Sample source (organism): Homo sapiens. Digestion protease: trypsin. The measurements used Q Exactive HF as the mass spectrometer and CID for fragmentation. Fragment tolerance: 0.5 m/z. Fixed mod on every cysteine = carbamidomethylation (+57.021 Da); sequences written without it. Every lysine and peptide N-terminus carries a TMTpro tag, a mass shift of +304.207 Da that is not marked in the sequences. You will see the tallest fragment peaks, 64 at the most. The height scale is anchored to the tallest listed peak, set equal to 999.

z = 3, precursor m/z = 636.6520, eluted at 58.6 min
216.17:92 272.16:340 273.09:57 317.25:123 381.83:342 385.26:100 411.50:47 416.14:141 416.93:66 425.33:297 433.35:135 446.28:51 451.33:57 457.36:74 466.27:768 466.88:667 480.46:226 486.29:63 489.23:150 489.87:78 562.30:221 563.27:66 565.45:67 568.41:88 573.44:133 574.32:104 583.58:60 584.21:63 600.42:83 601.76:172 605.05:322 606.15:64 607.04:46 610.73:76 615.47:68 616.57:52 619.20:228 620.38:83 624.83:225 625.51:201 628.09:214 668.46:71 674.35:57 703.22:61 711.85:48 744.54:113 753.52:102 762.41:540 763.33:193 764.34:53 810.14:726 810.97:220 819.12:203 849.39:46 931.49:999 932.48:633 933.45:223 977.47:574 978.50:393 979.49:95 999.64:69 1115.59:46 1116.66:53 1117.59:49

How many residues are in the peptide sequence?
A total of 14 residues.

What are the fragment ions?
y2 +PR 272.16, y3 +L 385.26, y4 +T 486.29, y5 +S 573.44, y6 +T 674.35, y8 +PC 931.49, y8++ 466.27, b1 +Q 433.35, b2 +E 562.30, b3++ +A 317.25, b4++ +E 381.83, b5 +S 849.39, b5++ 425.33, b6 +Q 977.47, b6++ 489.23, b9++ +PCT 668.46, b10++ +S 711.85, b12++ +TL 819.12, y8-H2O++ 457.36, b11-H2O++ 753.52, b12-H2O++ 810.14, b4 or b11++ 762.41, b2 isotope 563.27, y8 isotope 932.48, b6 isotope 978.50

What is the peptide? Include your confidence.
- QEAESQPCTSTLPR	confident, 99%